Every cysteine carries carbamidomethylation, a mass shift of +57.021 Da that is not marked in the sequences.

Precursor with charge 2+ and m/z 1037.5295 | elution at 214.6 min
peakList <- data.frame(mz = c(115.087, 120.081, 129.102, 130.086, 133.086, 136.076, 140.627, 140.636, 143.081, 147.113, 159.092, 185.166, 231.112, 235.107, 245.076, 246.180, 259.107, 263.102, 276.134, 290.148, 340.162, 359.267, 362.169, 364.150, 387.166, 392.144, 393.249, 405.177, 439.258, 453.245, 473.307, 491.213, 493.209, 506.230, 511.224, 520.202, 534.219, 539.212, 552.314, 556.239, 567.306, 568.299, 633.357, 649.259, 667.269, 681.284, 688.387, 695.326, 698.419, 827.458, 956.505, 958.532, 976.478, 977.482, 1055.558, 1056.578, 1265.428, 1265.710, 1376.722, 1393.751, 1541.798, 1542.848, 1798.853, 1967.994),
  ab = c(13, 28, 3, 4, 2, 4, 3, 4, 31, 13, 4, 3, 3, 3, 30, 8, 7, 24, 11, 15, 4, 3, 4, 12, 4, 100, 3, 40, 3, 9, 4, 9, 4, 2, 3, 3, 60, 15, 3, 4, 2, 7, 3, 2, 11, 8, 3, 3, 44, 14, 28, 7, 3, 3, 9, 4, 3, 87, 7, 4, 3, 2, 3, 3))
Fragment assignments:
147.113	y1 +K
246.180	y2 +V
359.267	y3 +L
473.307	y4 +N
698.419	y6 +PQ
827.458	y7 +E
956.505	y8 +E
1055.558	y9 +V
1265.710	y11 +PL
633.357	y11++
1393.751	y12 +Q
143.081	b1 +(carb)-V
290.148	b2 +F
405.177	b3 +D
534.219	b4 +E
681.284	b5 +F
129.102	y1-H2O
130.086	y1-NH3
1376.722	y12-NH3
688.387	y12-H2O++
387.166	b3-H2O
115.087	a1
235.107	int. FD-CO
245.076	int. DE
263.102	int. FD
276.134	int. FQ
340.162	int. PQN
392.144	int. FDE
453.245	int. PQNL
520.202	int. DEFQ
539.212	int. FDEF
552.314	int. PQNLV
568.299	int. PLVEE
120.081	imm. F
Candidate: (carb)-VFDEFQPLVEEPQNLVK
How sure: 90%
Molecular formula: C95H144N22O30; Precursor mass error: +1.2 ppm; Backbone bonds with an ion: 14 of 16; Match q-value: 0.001; Residues the ladder does not order: P7-L8, P12-Q13

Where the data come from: Sample origin: Macaca mulatta. Conditions of this sample: material: cerebrospinal fluid. The digest was prepared with trypsin. The instrument in this experiment was Q Exactive; ions were fragmented by HCD.